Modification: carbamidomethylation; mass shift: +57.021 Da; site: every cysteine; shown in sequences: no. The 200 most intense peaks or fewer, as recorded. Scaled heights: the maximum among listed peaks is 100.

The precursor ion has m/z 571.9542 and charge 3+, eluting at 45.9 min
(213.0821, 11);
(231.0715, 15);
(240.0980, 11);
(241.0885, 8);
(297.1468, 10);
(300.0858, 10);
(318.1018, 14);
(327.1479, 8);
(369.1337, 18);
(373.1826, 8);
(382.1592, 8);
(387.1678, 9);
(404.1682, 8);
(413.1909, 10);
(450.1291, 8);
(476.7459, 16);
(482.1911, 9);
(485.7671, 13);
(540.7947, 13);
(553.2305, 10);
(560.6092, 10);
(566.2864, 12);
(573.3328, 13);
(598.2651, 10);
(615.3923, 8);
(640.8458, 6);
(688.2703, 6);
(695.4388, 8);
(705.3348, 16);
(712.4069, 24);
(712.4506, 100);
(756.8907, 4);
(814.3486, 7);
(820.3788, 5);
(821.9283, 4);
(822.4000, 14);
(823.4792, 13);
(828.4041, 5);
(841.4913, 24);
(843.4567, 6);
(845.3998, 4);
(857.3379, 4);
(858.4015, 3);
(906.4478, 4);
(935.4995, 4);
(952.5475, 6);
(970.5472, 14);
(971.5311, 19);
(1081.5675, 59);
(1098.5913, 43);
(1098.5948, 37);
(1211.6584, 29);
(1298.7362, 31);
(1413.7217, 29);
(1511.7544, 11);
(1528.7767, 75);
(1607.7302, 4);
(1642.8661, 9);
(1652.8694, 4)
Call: ANDDSIQEEPAQLKR
Match probability: 0.99
Calculated mass: 1712.8329 Da | Error: +4.6 ppm | Cleavages seen: 8 of 14 | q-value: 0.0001 | Neutral mass: 1712.841 Da | Residues whose order the peaks leave open: A1-N2, D4-S5, A11-R15
Fragment ions:
- 615.3923: y_5
- 712.4506: y_6
- 841.4913: y_7
- 970.5472: y_8
- 485.7671: y_8²⁺
- 1098.5913: y_9
- 1211.6584: y_10
- 1413.7217: y_12
- 1528.7767: y_13
- 823.4792: y_7-H2O
- 1081.5675: y_9-NH3
- 540.7947: y_9-H2O²⁺
- 640.8458: y_11-H2O²⁺
- 1511.7544: y_13-NH3
- 566.2864: parent-NH3³⁺

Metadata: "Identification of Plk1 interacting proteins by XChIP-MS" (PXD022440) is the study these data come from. The sample was obtained from Xenopus laevis. The proteins were cleaved with trypsin. Acquisition was done on TripleTOF 4600.